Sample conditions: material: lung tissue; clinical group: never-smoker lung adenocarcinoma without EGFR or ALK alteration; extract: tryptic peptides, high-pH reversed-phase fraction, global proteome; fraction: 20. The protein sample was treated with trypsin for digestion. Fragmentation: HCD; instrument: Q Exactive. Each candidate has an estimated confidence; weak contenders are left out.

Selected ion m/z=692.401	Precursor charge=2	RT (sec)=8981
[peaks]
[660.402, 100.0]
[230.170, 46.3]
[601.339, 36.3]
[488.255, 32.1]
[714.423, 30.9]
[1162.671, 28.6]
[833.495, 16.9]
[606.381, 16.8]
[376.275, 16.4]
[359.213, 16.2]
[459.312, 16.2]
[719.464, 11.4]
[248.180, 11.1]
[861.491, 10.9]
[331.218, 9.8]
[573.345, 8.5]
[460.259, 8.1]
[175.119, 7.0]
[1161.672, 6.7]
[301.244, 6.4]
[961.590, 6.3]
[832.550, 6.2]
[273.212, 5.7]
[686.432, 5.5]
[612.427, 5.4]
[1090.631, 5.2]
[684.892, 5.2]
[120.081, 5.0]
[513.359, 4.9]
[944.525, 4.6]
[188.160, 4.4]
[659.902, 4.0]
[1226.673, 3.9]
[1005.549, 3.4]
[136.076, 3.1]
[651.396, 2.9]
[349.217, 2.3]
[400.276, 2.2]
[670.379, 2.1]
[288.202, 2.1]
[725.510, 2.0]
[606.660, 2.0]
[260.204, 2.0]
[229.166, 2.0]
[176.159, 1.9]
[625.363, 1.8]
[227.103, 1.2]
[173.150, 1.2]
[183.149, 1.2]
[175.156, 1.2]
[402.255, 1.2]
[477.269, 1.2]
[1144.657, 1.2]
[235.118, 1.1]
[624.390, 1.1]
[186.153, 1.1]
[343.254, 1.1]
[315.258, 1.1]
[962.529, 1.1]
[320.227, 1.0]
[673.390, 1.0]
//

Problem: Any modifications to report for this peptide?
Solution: Yes, namely a TMT 6/10/11-plex tag on the N-terminus, oxidation on M6 and a TMT 6/10/11-plex tag on K7.

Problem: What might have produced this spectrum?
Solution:
#1 [TMT6plex]-EELLFM[Oxidation]K[TMT6plex] - 99%

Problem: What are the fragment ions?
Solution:
parent-CH4SO 2+ 660.40
cleaved tag 230.17
b3 601.34
b2 488.26
b4 714.42
a5 833.50
y3-CH4SO 606.38
y1 376.28
b1 359.21
y2-CH4SO 459.31
y4-CH4SO 719.46
b5 861.49
a1 331.22
a3 573.35
a2 460.26
y6-CH4SO 961.59
y5-CH4SO 832.55
a4 686.43
imm. F 120.08
b6-CH4SO 944.53
y3 670.38

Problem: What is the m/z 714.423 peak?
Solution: m/z 714.423: b4, the first 4 residues (EELL), charge 1+.

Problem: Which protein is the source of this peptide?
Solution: Keratin, type I cytoskeletal 18 (KRT18, P05783), residues 208 to 214.

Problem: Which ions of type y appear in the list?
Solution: y1 and y3.